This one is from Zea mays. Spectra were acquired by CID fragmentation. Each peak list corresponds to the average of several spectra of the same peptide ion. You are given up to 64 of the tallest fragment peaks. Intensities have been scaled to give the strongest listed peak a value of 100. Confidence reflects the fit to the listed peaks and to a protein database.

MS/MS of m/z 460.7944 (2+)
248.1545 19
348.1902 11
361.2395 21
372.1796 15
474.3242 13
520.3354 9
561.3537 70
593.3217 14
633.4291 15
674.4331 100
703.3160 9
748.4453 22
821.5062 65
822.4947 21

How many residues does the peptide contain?
Its length is 8 residues.

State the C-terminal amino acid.
K (lysine).

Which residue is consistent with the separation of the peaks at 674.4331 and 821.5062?
The two peaks differ by 147.0731; this matches phenylalanine (F), residue mass 147.0684.

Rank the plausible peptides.
VFLSIITK 99%

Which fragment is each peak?
* 248.15 = y2
* 361.24 = y3
* 474.32 = y4
* 561.35 = y5
* 674.43 = y6
* 821.51 = y7
* 348.19 = internal-FLS

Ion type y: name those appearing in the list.
y2, y3, y4, y5, y6 and y7.

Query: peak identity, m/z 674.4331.
The ion at m/z 674.4331 is y6, corresponding to the last 6 residues (LSIITK), charge 1+.

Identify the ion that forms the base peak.
Ion: y6. m/z: 674.4331. Corresponds to the last 6 residues (LSIITK), charge 1+.